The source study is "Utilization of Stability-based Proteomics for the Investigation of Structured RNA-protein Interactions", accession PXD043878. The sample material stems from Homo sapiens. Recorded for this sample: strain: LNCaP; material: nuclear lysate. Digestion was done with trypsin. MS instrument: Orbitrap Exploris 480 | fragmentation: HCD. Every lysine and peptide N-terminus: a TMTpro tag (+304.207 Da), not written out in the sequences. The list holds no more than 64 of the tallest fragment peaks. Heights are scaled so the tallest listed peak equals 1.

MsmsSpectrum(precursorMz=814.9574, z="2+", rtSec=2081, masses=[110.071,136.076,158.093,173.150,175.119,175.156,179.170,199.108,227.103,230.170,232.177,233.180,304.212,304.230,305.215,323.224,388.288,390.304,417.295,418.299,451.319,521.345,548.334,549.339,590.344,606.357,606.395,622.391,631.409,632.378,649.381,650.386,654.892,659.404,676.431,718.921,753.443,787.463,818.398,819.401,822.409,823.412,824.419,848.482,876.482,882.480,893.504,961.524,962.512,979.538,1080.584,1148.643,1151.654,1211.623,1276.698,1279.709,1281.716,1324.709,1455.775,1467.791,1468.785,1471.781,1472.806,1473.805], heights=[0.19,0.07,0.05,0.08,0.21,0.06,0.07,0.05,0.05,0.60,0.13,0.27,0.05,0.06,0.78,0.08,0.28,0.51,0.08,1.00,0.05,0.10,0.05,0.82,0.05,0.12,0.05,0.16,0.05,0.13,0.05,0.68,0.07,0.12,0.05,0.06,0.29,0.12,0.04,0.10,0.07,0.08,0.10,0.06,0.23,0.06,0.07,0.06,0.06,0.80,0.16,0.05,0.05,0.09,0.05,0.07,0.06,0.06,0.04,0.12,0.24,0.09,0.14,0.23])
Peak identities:
* 753.443 = y4
* 882.480 = y5
* 979.538 = y6
* 1080.584 = y7
* 1211.623 = y8
* 418.299 = b1
* 549.339 = b2
* 650.386 = b3
* 876.482 = b5
* 654.892 = b6++
* 718.921 = b7++
* 961.524 = y6-H2O
* 962.512 = y6-NH3
* 632.378 = b3-H2O
* 390.304 = a1
* 521.345 = a2
* 622.391 = a3
* 848.482 = a5
* 199.108 = internal TP
* 227.103 = internal PE
* 659.404 = internal PEK
* 787.463 = internal PEKQ
* 305.215 = tag ion
Putative peptide: LMTPEKQSS, 99%
Formula: C58[13C]14H123N13[15N]4O22S | Monoisotopic mass: 1627.9100 Da | Precursor error: -6.0 ppm | Backbone bonds with an ion: 7 of 8 | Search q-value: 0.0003 | Protein's organism: Homo sapiens | Neutral mass: 1627.900 Da | Order taken from the database: none